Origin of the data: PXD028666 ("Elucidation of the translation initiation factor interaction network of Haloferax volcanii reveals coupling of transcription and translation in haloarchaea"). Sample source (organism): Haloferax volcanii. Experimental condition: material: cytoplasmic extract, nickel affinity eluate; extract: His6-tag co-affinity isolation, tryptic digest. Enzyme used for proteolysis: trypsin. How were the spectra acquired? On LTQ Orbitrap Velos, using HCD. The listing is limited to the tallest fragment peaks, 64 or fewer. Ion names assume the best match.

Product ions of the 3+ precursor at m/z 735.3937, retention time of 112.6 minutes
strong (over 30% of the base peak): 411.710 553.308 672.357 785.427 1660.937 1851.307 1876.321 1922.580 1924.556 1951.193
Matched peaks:
411.710 → b8^2
553.308 → b5
672.357 → y6
First choice: RAPLDPDGAAAVLGDLPDSVVR
Conf.: 0.60
Measured neutral mass: 2203.159 Da